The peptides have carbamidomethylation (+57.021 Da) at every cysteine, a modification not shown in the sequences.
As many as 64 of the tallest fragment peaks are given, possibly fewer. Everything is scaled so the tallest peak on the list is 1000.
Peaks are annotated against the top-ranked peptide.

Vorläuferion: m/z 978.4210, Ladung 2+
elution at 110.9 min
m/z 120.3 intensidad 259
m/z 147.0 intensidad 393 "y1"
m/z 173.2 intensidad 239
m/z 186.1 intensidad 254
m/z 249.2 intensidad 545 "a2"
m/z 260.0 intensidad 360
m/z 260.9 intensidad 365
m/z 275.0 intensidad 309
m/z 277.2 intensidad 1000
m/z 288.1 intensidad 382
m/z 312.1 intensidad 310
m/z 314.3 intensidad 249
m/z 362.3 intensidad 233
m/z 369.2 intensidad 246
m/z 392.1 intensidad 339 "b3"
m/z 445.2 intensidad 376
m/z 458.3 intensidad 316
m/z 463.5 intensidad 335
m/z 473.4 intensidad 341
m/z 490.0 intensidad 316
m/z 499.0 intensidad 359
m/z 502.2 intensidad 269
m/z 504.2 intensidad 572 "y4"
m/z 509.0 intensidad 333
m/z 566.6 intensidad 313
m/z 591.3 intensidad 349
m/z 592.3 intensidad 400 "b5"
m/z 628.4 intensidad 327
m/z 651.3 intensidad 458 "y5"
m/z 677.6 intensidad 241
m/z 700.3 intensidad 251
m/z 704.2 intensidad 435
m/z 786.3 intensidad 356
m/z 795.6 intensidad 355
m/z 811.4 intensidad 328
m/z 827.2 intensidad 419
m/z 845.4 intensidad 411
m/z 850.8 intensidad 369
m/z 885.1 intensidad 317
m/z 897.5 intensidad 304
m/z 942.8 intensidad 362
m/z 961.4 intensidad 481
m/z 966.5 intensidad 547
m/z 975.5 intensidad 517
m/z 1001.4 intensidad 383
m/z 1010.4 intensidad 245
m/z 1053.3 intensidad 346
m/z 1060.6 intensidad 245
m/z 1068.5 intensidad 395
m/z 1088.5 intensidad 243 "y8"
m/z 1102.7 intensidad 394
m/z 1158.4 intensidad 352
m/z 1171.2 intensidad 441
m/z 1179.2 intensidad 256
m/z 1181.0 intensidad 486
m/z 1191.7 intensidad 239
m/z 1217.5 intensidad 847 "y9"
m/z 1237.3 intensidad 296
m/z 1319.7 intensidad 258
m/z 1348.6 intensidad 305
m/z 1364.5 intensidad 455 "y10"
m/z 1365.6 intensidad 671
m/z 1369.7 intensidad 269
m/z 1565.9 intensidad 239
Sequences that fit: {"FEDSLFENCYFEDIK": "99%"}
Modified residues: only the fixed ones | Molecular formula: C89H122N18O30S | Theoretical neutral mass: 1954.8295 Da | Mass error: -1.0 ppm | Explained intensity: 18% | From protein: Synaptic vesicle glycoprotein 2Ba (sv2ba, A2RV23)

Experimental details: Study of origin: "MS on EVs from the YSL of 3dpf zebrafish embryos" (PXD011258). Source species: Danio rerio. Recorded for this sample: material: extracellular vesicles. Digest: trypsin. Instrument: LTQ Orbitrap; fragmentation: HCD. Fragment masses are of low resolution, good to about 0.5 m/z.